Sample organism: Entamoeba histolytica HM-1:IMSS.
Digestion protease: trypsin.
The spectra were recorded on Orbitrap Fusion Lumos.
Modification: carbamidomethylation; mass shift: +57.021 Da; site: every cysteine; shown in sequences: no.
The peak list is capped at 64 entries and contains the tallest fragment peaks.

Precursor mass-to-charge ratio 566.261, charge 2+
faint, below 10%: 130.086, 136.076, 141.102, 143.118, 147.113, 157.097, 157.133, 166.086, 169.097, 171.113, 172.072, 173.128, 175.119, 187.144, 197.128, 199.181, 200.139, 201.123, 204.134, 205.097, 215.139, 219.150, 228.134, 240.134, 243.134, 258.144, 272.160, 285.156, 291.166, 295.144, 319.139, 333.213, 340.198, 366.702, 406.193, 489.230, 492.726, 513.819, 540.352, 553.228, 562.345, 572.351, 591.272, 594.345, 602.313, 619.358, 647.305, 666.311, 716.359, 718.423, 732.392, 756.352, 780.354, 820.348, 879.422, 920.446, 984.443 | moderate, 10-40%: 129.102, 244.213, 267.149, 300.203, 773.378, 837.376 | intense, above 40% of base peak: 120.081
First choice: FFGNLM[Oxidation]DSGK
Confidence: 99%
Monoisotopic mass: 1130.5066 Da
Backbone bonds with an ion: 9 of 9
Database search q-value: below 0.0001
Fragment annotation: {"immonium F": 120.08, "y1-18": 129.10, "y1-17": 130.09, "y1": 147.11, "int. GN": 172.07, "int. NL-28": 200.14, "y2": 204.13, "int. FG": 205.10, "int. NL": 228.13, "a2": 267.15, "int. GNL": 285.16, "y3": 291.17, "b2": 295.14, "int. FGN": 319.14, "y4": 406.19, "y5-64": 489.23, "y9^2+": 492.73, "y5": 553.23, "y6-64": 602.31, "y6": 666.31, "y7-64": 716.36, "y8-64": 773.38, "y7": 780.35, "y8-17": 820.35, "y8": 837.38, "y9-64": 920.45, "y9": 984.44}